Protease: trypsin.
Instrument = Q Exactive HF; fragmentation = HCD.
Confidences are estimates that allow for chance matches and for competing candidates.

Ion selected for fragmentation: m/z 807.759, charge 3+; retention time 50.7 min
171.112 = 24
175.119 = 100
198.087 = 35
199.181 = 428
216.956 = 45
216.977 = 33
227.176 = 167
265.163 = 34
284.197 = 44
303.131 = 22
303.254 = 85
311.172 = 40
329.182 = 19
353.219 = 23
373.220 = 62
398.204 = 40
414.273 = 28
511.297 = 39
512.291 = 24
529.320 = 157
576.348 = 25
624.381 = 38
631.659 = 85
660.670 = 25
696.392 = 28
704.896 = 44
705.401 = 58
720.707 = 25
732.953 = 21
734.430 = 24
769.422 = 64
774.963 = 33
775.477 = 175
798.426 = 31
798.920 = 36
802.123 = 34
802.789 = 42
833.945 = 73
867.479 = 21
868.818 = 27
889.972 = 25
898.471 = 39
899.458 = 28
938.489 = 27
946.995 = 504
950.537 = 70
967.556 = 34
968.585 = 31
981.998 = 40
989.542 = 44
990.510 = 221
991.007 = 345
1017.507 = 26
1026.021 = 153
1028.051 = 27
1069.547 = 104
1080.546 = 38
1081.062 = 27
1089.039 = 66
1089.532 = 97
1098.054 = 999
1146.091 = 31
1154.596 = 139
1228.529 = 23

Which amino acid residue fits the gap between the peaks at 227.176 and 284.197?
Gap: 57.021 | Match: glycine (G) | Residue mass: 57.021

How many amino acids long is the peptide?
It contains 21 residues.

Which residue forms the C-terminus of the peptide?
That is arginine (R).

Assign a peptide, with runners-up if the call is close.
ILGSASPEEEQEK[Propionyl]PILDRPTR
Match confidence: probable

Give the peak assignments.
{"y1": 175.119, "y3": 373.220, "y4": 529.320, "y4(2+)": 265.163, "y8": 967.556, "y9(2+)": 576.348, "y11(2+)": 704.896, "y12(2+)": 769.422, "y13(2+)": 833.945, "y14(2+)": 898.471, "y16(2+)": 990.510, "y17(2+)": 1026.021, "y18(2+)": 1069.547, "y19(2+)": 1098.054, "y20(2+)": 1154.596, "b2": 227.176, "b3": 284.197, "b17(2+)": 946.995, "y4-NH3": 512.291, "y8-NH3": 950.537, "y11-NH3(2+)": 696.392, "y15-NH3(2+)": 938.489, "y16-NH3(2+)": 981.998, "y17-NH3(2+)": 1017.507, "y19-H2O(2+)": 1089.039, "y19-NH3(2+)": 1089.532, "y20-NH3(2+)": 1146.091, "b4-H2O": 353.219, "b6-H2O": 511.297, "a2": 199.181, "int(LG)": 171.112, "int(GSAS)": 303.131, "int(LGSA)": 329.182, "y11(2+) 13C": 705.401, "y16(2+) 13C": 991.007}

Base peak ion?
m/z 1098.054 corresponds to y19(2+), i.e. the last 19 residues (GSASPEEEQEKPILDRPTR), charge 2+.